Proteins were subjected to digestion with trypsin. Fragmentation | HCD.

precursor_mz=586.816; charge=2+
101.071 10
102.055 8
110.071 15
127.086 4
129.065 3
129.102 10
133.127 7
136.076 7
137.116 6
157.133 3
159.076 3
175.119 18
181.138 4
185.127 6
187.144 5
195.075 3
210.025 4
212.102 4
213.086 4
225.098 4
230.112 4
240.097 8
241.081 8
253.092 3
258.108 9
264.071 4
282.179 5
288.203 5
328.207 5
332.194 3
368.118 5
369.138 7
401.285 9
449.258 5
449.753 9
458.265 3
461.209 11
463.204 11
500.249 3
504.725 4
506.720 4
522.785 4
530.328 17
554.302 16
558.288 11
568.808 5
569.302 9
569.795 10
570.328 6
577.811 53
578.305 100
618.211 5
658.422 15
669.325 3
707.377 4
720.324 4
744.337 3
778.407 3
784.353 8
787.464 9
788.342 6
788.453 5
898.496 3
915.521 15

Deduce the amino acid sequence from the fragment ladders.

The precursor at m/z 586.816, charge 2+, has a neutral mass of 1171.617 Da.

y series, read from the C-terminus, starting from water plus a proton (19.018):
y1 175.119: +156.101 = R
y2 288.203: +113.084 = L/I
y3 401.285: +113.082 = L/I
y4 530.328: +129.043 = E
y5 658.422: +128.094 = K
y6 787.464: +129.042 = E
y7 915.521: +128.057 = Q
MH+ minus the last y ion: 257.10 = perhaps A + W, or E + Q (order unknown)

The steps fix <257.10>QEKELLR, where a mass stands for residues that they leave open. L stands for leucine or isoleucine, which have the same mass.

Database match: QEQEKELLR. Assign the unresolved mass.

- QE: calculated 257.101, observed 257.10
The peptide's calculated mass is 1171.620 Da.

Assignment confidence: 0.99
Ions assigned:
101.071 → a1
102.055 → imm. E
175.119 → y1
230.112 → a2
240.097 → b2-H2O
241.081 → b2-NH3
258.108 → b2
288.203 → y2
369.138 → b3-NH3
401.285 → y3
449.258 → y7-H2O++
449.753 → y7-NH3++
458.265 → y7++
522.785 → y8++
530.328 → y4
577.811 → p-H2O++
578.305 → p-NH3++
658.422 → y5
787.464 → y6
898.496 → y7-NH3
915.521 → y7